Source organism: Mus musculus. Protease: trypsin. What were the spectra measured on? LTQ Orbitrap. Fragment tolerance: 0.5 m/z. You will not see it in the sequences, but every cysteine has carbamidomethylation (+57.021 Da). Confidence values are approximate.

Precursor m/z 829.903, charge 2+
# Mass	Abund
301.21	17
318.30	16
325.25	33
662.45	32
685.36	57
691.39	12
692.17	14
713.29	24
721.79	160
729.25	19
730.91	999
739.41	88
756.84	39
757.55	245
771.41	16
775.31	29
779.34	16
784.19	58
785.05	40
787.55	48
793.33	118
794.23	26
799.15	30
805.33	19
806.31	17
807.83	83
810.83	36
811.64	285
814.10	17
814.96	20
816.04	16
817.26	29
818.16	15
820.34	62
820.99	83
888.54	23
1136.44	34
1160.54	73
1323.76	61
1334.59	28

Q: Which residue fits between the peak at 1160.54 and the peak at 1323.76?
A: The interval measures 163.22 and matches tyrosine (Y), residue mass 163.06.

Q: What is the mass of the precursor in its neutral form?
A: The calculation (m/z − 1.00728) × 2 returns 1657.791 Da.

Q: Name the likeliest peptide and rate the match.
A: TPHYGSQTPLHDGSR[Label:13C(6)]
ID confidence: firm, 99%

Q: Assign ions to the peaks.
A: 325.25 (y3), 787.55 (y7), 888.54 (y8), 1160.54 (y11), 1323.76 (y12), 662.45 (y12^2), 730.91 (y13^2), 771.41 (b7), 1334.59 (b12), 721.79 (y13-18^2), 318.30 (b3-18), 820.99 (parent-18^2)

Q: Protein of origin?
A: Transcription elongation factor SPT5 (Supt5h, O55201), residues 793 to 807.

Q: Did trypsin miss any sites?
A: No site was missed.